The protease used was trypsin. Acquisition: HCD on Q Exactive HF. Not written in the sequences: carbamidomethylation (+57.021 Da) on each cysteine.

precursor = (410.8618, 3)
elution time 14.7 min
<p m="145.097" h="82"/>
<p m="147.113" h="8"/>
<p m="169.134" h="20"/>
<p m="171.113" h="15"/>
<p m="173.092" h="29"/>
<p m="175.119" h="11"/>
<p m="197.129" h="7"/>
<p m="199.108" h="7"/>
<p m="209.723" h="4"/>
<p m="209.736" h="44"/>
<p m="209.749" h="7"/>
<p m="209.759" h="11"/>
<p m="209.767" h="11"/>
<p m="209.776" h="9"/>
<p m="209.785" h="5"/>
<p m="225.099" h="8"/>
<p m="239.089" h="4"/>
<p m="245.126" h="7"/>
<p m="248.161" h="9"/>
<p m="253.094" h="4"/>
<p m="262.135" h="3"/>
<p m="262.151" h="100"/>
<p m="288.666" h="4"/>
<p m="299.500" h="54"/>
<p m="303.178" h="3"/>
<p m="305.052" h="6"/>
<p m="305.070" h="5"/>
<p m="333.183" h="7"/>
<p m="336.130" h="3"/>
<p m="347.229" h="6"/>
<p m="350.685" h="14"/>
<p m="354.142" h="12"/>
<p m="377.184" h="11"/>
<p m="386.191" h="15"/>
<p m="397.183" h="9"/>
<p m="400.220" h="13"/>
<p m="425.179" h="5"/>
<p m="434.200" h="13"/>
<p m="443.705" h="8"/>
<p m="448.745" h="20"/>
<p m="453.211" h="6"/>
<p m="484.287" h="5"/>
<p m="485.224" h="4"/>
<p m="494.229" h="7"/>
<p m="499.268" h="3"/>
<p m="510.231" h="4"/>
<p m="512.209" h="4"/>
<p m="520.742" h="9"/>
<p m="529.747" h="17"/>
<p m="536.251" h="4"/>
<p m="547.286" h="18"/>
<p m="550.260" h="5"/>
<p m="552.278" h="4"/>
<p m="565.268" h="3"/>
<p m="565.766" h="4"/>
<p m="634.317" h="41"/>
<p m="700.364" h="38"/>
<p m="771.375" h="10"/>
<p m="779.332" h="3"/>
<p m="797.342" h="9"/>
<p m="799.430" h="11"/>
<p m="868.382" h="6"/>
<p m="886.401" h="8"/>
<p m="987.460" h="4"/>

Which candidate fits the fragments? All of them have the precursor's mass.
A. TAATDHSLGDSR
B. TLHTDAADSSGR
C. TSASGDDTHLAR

A

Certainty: 0.99
Fragment annotation: 145.097 a2 | 171.113 internal LG | 173.092 b2 | 175.119 y1 | 225.099 internal HS | 245.126 y2-NH3 | 253.094 internal DH | 262.151 y2 | 336.130 internal TDH-H2O | 354.142 internal TDH | 386.191 y7²⁺ | 425.179 internal ATDH | 434.200 y4 | 443.705 y8²⁺ | 453.211 internal DHSL | 494.229 y9²⁺ | 520.742 y10-H2O²⁺ | 529.747 y10²⁺ | 547.286 y5 | 565.268 y11²⁺ | 565.766 y11²⁺ 13C | 634.317 y6 | 771.375 y7 | 886.401 y8 | 987.460 y9